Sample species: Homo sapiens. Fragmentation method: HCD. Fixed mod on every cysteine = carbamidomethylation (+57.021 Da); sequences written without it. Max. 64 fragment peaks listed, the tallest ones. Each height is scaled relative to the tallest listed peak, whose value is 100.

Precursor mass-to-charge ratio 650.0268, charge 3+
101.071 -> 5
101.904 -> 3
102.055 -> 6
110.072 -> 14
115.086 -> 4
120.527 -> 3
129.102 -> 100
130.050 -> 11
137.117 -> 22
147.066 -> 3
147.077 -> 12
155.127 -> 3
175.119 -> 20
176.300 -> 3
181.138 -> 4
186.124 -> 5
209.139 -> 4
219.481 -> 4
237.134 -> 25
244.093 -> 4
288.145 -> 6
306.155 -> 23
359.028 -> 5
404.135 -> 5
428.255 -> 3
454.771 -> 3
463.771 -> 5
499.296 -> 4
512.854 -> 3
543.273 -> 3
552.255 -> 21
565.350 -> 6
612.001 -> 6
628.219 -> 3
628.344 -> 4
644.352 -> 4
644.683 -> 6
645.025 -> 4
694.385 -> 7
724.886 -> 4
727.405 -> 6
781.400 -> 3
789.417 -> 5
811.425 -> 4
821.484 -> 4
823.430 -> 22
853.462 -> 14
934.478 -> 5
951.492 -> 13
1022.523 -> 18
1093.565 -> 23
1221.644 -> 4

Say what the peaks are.
y1 +R (175.12) | y4 +YVK (565.35) | y5 +E (694.39) | y6 +E (823.43) | y7 +Q (951.49) | y8 +A (1022.52) | y9 +A (1093.57) | y10 +K (1221.64) | y12++ +NL (724.89) | y13++ +E (789.42) | y14++ +K (853.46) | b4++ (186.12) | b7 +ENL (727.41) | b8++ +K (428.26) | b9++ +A (463.77) | b10++ +A (499.30) | y7-NH3 (934.48) | b9-H2O++ (454.77) | p-NH3+++ (644.35) | immonium Q (101.07) | immonium E (102.06) | p-NH3+++ isotope (644.68)

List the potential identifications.
GGKKENLKAAQEEYVKR - very strong